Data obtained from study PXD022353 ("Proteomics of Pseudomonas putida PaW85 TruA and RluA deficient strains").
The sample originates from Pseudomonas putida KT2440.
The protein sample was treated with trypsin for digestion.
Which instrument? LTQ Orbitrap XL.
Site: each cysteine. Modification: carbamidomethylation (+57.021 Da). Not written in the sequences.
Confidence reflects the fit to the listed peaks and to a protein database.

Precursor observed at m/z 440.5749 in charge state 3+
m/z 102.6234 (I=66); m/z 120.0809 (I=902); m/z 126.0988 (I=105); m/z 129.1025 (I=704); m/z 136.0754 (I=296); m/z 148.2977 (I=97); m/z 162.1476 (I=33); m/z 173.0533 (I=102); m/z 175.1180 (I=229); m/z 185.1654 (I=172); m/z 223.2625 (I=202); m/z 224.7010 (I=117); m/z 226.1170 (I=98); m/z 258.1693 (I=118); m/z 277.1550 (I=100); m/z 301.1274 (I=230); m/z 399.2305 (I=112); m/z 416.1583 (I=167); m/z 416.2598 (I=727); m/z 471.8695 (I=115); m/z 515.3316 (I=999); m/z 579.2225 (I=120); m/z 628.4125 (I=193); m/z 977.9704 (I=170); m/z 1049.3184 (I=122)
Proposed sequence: NWDYLLVQLR
Match confidence: 99%
Modified residues: none; Formula: C62H94N16O16; Bond coverage: 7 of 9; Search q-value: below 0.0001; Source protein: Dehydrogenase (PP_1663, Q88MB1); Species: Pseudomonas putida; Precursor neutral mass: 1318.703 Da; Order not fixed by the main ion series: N1-W2, Q8-L9
Fragment matches: 515.3316 (y4); 416.2598 (y3); 136.0754 (imm(Y)); 301.1274 (b2); 175.1180 (y1); 628.4125 (y5); 416.1583 (b3); 579.2225 (b4); 258.1693 (y4++); 399.2305 (y3-NH3); 277.1550 (int. YL)